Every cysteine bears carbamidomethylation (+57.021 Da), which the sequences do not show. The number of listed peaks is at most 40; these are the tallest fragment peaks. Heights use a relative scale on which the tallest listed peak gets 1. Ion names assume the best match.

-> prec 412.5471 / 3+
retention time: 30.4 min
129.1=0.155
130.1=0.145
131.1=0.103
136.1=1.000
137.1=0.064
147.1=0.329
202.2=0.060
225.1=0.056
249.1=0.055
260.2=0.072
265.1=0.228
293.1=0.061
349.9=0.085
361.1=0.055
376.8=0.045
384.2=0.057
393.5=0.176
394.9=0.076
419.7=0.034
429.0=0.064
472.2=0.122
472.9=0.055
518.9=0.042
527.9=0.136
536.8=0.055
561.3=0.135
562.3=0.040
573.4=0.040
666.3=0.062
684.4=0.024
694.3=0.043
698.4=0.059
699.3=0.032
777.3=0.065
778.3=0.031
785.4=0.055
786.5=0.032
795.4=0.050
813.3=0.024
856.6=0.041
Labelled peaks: y1-H2O 129.1 | imm(Y) 136.1 | y1 147.1 | y2 260.2 | a2 265.1 | b2 293.1 | y6++ 349.9 | y7++ 393.5 | y9++ 472.2 | y10-H2O++ 527.9 | y5 561.3 | y5 isotope 562.3 | y6 698.4 | y6 isotope 699.3 | y7 785.4 | y7 isotope 786.5 | y8 856.6
Best hit: YESASHSLTIK, 99%
Modifications: none
Formula: C54H86N14O19
Monoisotopic mass: 1234.6194 Da
Intensity explained: 68%
Cleavages seen: 7 of 10
Source protein: Protein disulfide-isomerase A4 (pdia4, Q1ECX9)
Order not fixed by the main ion series: Y1-E2, S7-T9

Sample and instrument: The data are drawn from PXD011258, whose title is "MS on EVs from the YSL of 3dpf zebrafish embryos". Source species: Danio rerio. The sample: material: extracellular vesicles. Proteins were proteolysed with trypsin. Instrument used: LTQ Orbitrap. Fragmentation used: HCD. Low-resolution MS/MS; allow 0.5 m/z on fragment masses.